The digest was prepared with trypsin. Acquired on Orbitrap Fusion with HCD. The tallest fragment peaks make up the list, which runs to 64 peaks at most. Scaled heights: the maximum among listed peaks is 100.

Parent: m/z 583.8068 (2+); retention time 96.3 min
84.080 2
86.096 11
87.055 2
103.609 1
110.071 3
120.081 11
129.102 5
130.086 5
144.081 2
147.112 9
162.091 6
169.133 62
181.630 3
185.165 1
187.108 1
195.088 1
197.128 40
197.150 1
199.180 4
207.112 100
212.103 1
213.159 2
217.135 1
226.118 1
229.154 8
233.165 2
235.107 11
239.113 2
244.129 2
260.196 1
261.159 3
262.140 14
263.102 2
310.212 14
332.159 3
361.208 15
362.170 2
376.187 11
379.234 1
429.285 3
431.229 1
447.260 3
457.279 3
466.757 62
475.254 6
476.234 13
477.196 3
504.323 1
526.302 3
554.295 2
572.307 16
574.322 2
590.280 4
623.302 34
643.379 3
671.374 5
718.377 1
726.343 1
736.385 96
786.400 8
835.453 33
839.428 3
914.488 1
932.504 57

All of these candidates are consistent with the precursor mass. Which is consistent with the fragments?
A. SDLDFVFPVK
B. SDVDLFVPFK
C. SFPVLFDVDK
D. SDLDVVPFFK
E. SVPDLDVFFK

Choice C, SFPVLFDVDK. For the b and y ions, the match counts are 1 for A, 1 for B, 12 for C, 1 for D and 2 for E.

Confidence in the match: confident, 99%
Ion assignments: 84.080 [Imm-K-NH3], 86.096 [Imm-L/I], 120.081 [Imm-F], 129.102 [y1-H2O], 130.086 [y1-NH3], 147.112 [y1], 169.133 [internal-PV-CO], 185.165 [internal-VL-CO], 197.128 [internal-PV], 207.112 [a2], 213.159 [internal-VL], 233.165 [internal-LF-CO], 235.107 [b2], 244.129 [y2-H2O], 261.159 [internal-LF], 262.140 [y2], 263.102 [internal-FD], 310.212 [internal-PVL], 332.159 [b3], 361.208 [y3], 362.170 [internal-FDV], 376.187 [internal-LFD], 431.229 [b4], 457.279 [internal-FPVL], 466.757 [y8^2+], 475.254 [internal-VLFD], 476.234 [y4], 477.196 [internal-FDVD], 526.302 [b5-H2O], 572.307 [internal-PVLFD], 623.302 [y5], 671.374 [internal-PVLFDV], 718.377 [y6-H2O], 736.385 [y6], 835.453 [y7], 914.488 [y8-H2O], 932.504 [y8]